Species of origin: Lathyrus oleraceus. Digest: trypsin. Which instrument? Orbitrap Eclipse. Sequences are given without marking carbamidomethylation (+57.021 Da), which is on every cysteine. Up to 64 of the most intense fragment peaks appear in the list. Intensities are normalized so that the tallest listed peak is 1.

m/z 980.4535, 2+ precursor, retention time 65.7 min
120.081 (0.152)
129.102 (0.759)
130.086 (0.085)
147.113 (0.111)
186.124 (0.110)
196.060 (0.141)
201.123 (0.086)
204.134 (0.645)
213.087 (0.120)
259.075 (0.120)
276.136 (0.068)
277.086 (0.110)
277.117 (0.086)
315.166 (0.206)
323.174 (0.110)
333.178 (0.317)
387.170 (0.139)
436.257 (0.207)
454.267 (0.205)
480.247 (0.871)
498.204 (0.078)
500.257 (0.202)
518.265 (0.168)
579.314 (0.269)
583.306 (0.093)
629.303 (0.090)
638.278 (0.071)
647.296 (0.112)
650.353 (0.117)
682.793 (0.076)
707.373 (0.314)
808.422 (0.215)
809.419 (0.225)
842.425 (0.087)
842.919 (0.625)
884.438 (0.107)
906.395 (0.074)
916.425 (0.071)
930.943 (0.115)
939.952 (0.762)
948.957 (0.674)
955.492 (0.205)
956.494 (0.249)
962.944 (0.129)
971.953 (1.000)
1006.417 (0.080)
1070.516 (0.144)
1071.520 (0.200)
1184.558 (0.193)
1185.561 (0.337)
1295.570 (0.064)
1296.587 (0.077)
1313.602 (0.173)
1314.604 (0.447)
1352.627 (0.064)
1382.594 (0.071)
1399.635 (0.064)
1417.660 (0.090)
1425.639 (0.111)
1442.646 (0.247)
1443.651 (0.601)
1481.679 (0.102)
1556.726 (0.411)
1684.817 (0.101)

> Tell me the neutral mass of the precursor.
The m/z less the proton mass (1.00728), all multiplied by 2, is 1958.892 Da.

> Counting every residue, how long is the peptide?
Peptide length = 17 residues.

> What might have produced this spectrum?
EM[Oxidation]KLEENDFTGAVFEGK (0.99)

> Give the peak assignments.
480.25 y4
129.10 y1-H2O
204.13 y2
333.18 y3
707.37 y7
579.31 y5
1442.65 y13
809.42 y8 13C
808.42 y8
315.17 y3-H2O
955.49 y9
454.27 b4-CH4SO
500.26 b4-H2O
1184.56 y11
1313.60 y12
518.27 b4
120.08 immonium F
1070.52 y10
387.17 b3-H2O
213.09 b2-CH4SO
259.08 b2-H2O
650.35 y6
147.11 y1
277.09 b2
186.12 y2-H2O
583.31 b5-CH4SO
629.30 b5-H2O
277.12 int. FE
130.09 y1-NH3
1296.59 y12-NH3
682.79 b12-NH3++
276.14 int. M[Oxidation]K

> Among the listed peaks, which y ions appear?
y1, y2, y3, y4, y5, y6, y7, y8, y9, y10, y11, y12 and y13.